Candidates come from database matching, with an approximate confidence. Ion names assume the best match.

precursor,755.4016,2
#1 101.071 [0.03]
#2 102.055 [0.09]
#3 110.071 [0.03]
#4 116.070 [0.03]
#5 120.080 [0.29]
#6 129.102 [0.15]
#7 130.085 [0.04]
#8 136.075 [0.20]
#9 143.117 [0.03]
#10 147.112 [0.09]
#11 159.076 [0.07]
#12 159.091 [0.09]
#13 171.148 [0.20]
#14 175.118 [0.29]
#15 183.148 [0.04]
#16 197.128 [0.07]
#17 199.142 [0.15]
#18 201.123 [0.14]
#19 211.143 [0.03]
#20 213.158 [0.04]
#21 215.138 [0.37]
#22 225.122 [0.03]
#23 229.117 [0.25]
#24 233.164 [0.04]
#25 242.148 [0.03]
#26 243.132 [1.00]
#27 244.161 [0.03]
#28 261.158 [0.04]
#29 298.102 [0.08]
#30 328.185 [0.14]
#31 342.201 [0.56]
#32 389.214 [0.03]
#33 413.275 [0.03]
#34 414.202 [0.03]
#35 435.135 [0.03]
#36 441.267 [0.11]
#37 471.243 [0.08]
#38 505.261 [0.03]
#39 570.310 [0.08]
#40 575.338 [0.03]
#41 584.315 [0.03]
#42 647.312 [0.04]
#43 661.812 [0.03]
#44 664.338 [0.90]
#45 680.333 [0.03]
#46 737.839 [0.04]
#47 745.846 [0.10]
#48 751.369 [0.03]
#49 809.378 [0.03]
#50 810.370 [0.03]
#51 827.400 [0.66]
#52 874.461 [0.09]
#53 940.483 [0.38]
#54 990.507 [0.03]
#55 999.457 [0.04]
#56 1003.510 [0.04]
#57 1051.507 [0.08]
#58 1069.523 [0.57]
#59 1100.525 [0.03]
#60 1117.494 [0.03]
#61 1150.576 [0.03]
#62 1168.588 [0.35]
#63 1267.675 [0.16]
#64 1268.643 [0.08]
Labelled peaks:
| m/z | ion |
|---|---|
| 243.132 | b2 |
| 664.338 | y6 |
| 827.400 | y7 |
| 1069.523 | y9 |
| 342.201 | b3 |
| 940.483 | y8 |
| 215.138 | a2 |
| 1168.588 | y10 |
| 120.080 | imm. F |
| 175.118 | y1 |
| 229.117 | EV internal |
| 171.148 | VV-28 internal |
| 136.075 | imm. Y |
| 199.142 | VV internal |
| 201.123 | EV-28 internal |
| 328.185 | EVV internal |
| 441.267 | b4 |
| 102.055 | imm. E |
| 570.310 | b5 |
| 1051.507 | y9-18 |
| 159.076 | SA internal |
| 647.312 | y6-17 |
| 505.261 | VELY internal |
| 225.122 | b2-18 |
| 810.370 | y7-17 |
| 413.275 | a4 |
| 414.202 | y7^2+ |
| 1150.576 | y10-18 |
Rank 1: LEVVELYPFSSAR 99%
PTMs: none; Molecular formula: C70H108N16O21; Calculated monoisotopic mass: 1508.7875 Da; Precursor mass error: +0.8 ppm; Matched intensity: 80%; Protein: Calcium-transporting ATPase PAT1 (patA, P54678); Residues: 473-485; Protein's organism: Dictyostelium discoideum; Measured neutral mass: 1508.789 Da

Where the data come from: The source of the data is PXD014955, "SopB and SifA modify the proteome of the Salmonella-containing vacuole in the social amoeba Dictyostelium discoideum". Species listed for the study: Dictyostelium discoideum and Salmonella enterica subsp. enterica serovar Typhimurium str. 14028S. Experimental condition: fraction: gel slice 3. Protein digestion was performed with trypsin. Data were collected with HCD fragmentation on Q Exactive.